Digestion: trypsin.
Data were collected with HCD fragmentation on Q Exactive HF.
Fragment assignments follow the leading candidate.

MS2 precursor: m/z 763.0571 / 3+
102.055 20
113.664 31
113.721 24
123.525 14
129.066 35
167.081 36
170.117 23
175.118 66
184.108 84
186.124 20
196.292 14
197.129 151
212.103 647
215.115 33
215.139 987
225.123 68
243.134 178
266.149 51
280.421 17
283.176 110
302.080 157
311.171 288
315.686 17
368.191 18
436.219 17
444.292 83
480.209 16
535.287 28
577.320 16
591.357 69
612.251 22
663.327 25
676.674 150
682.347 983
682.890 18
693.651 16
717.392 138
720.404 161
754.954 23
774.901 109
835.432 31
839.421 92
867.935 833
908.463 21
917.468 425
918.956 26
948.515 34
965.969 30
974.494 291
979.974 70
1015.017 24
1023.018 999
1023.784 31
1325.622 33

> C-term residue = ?
Arginine (R)

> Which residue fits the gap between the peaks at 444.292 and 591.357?
The spacing of 147.065 matches phenylalanine (F), whose residue mass is 147.068.

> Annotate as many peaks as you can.
* 102.055 = a1
* 175.118 = y1
* 184.108 = int PN-CO
* 212.103 = int PN
* 215.139 = a2
* 225.123 = b2-H2O
* 243.134 = b2
* 311.171 = int PNV
* 368.191 = int PNVG
* 436.219 = b4-H2O
* 444.292 = y4
* 535.287 = b5-H2O
* 591.357 = y5
* 682.347 = y18^3
* 717.392 = y12^2
* 720.404 = y6
* 774.901 = y13^2
* 835.432 = y7
* 839.421 = y14^2
* 867.935 = y15^2
* 908.463 = y16-H2O^2
* 917.468 = y16^2
* 948.515 = y8
* 965.969 = y17-NH3^2
* 974.494 = y17^2
* 1023.018 = y18^2

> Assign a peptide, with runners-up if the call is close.
EIPNVGEDTLRDLDEFGIVR (near certain, 99%)